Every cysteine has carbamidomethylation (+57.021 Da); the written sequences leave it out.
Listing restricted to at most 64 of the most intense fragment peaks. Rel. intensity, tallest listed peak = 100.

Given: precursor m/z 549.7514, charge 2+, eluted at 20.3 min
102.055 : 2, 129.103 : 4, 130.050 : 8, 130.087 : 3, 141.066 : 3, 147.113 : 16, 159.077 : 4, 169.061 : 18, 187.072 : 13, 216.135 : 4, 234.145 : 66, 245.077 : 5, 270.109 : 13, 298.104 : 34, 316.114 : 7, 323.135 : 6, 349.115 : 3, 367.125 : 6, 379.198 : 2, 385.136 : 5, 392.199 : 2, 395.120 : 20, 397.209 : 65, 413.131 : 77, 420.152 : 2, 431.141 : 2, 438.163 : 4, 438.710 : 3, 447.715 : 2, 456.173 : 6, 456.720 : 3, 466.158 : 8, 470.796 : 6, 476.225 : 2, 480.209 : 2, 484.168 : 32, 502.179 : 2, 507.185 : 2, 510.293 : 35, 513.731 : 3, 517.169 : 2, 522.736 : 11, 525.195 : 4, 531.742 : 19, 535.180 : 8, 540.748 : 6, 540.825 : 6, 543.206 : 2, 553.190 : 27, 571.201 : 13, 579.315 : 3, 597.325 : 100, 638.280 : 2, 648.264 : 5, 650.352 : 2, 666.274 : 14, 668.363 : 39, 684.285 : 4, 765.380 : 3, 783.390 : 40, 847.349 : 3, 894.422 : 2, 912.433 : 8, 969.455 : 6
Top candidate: EGEDASLYSK
Certainty: very strong, 99%
Modified residues: none
Formula: C46H71N11O20
Backbone bonds with an ion: 9 of 9
Stretches of unproven order: none
Peak annotations:
102.055: a1
129.103: y1-H2O
130.087: y1-NH3
147.113: y1
159.077: a2
169.061: b2-H2O
187.072: b2
216.135: y2-H2O
234.145: y2
245.077: internal ED
298.104: b3-H2O
316.114: b3
379.198: y3-H2O
392.199: y7++
397.209: y3
413.131: b4-H2O
431.141: b4
447.715: y8-H2O++
456.720: y8++
476.225: y9-H2O++
484.168: b5-H2O
502.179: b5
510.293: y4
540.748: p-H2O++
571.201: b6-H2O
579.315: y5-H2O
597.325: y5
650.352: y6-H2O
668.363: y6
684.285: b7-H2O
765.380: y7-H2O
783.390: y7
847.349: b8-H2O
894.422: y8-H2O
912.433: y8
969.455: y9

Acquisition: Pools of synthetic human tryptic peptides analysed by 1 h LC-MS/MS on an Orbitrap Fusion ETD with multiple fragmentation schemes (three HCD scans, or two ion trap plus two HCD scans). Sample conditions: run type: standard. The spectra were recorded with HCD fragmentation. The sample consists of synthetic peptides.